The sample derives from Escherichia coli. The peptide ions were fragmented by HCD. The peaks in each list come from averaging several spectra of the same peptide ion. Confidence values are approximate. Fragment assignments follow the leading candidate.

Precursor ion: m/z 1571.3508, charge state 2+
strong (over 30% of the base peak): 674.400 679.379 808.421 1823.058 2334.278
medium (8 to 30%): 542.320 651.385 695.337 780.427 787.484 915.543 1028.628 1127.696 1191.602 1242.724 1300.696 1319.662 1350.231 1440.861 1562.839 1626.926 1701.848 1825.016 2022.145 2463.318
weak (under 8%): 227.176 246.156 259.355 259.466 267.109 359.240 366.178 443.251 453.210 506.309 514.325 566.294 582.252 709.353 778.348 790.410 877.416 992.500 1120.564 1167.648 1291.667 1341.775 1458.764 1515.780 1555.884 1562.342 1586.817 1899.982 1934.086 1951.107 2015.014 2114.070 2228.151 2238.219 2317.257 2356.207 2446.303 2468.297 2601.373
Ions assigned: 246.156 y2 | 359.240 y3 | 506.309 y4 | 674.400 y6 | 787.484 y7 | 915.543 y8 | 1028.628 y9 | 1127.696 y10 | 1242.724 y11 | 1440.861 y13 | 1555.884 y14 | 1626.926 y15 | 1823.058 y17 | 1951.107 y18 | 2022.145 y19 | 2334.278 y22 | 1167.648 y22++ | 2463.318 y23 | 1300.696 y24++ | 1350.231 y25++ | 227.176 b2 | 443.251 b4 | 542.320 b5 | 679.379 b6 | 808.421 b7 | 992.500 b9 | 1120.564 b10 | 1191.602 b11 | 1319.662 b12 | 1515.780 b14 | 1586.817 b15 | 1701.848 b16 | 1899.982 b18 | 2015.014 b19 | 2114.070 b20 | 2468.297 b23 | 1934.086 y18-NH3 | 2317.257 y22-NH3 | 2446.303 y23-NH3 | 790.410 b7-H2O | 514.325 a5 | 651.385 a6 | 780.427 a7 | 1291.667 a12 | 1562.342 prec-H2O++ | 1562.839 prec-NH3++ | 267.109 internal HE | 366.178 internal VHE | 453.210 internal TDVH
Best candidate: IITDVHEPSQAQPVADVVDVIQLPAFLAR
Chance of being right: 99%
Alternatives: none in contention
Chemical formula: C142H229N37O43 | Share of listed intensity explained: 89% | Backbone bonds with an ion: 21 of 28 | Protein match: 2-dehydro-3-deoxyphosphooctonate aldolase (kdsA, P0A715) | Organism: Escherichia coli | Stretches of unproven order: T3-D4, P8-S9, P13-V14, P24-A25, A28-R29